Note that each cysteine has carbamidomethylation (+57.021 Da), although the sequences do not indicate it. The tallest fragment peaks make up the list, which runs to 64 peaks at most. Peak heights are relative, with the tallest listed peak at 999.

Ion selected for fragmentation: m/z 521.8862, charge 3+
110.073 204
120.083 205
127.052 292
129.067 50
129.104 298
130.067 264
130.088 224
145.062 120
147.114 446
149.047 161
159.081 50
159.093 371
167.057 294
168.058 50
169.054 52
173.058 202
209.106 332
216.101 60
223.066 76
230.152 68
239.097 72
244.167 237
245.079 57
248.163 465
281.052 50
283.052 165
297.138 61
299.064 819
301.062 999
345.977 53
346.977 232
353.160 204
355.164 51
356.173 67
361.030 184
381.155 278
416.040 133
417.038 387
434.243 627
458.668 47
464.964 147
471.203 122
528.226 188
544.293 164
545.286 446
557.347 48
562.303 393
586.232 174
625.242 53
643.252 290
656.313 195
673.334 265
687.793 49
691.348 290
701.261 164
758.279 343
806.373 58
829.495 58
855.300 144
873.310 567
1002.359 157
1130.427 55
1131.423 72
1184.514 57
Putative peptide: GDAHFDDDEQWTK (99%)
Modifications: none; Elemental formula: C67H90N18O26; Monoisotopic mass: 1562.6274 Da; Error: +6.0 ppm; Matched intensity: 54%; Bond coverage: 10 of 12; Protein's organism: Homo sapiens
Fragment annotation:
mz,ion
147.11,y1+
248.16,y2+
434.24,y3+
562.30,y4+
691.35,y5+
806.37,y6+
173.06,b2+
381.16,b4+
528.23,b5+
643.25,b6+
758.28,b7+
873.31,b8+
1002.36,b9+
129.10,y1-H2O+
130.09,y1-NH3+
230.15,y2-H2O+
544.29,y4-H2O+
673.33,y5-H2O+
687.79,y11-NH3++
625.24,b6-H2O+
855.30,b8-H2O+
145.06,a2+
216.10,a3+
353.16,a4+
209.11,internal AH
245.08,internal DE
356.17,internal AHF
471.20,internal DAHF
110.07,immonium H
120.08,immonium F
159.09,immonium W

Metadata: The sample is from Homo sapiens. The method of fragmentation was HCD.